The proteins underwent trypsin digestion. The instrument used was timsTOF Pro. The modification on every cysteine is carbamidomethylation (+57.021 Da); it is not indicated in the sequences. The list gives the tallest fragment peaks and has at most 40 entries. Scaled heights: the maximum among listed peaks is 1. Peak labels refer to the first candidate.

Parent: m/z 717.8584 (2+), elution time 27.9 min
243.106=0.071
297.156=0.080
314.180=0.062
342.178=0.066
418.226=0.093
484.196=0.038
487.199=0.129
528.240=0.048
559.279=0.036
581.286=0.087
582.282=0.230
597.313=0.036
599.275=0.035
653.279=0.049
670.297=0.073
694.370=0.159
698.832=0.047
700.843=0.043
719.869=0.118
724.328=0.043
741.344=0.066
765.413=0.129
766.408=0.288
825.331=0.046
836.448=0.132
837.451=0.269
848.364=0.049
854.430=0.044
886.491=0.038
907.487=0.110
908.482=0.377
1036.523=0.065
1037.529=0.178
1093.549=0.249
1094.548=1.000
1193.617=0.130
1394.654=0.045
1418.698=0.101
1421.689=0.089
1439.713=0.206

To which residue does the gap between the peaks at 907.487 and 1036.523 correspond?
It works out to 129.036, which fits glutamate (E) (residue mass 129.043).

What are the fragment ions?
y4 418.226; y5 +Y 581.286; y6 +L 694.370; y7 +A 765.413; y8 +A 836.448; y9 +A 907.487; y10 +E 1036.523; y11 +G 1093.549; b3 +GNA 243.106; b4 +V 342.178; b6 +GE 528.240; b7 +A 599.275; b9 +AA 741.344; b10 +L 854.430; b8-NH3 653.279; b9-NH3 724.328; a4 314.180

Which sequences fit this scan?
- GNAVGEAAALYGDVK (prob. 99%)

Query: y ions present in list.
y4, y5, y6, y7, y8, y9, y10 and y11.

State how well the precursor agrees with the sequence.
The calculated m/z equals 717.8648; accordingly, the error equals -8.9 ppm.

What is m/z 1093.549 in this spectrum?
The signal at m/z 1093.549 is annotated y11: the last 11 residues (GEAAALYGDVK), charge 1+.

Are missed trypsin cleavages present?
Zero missed sites.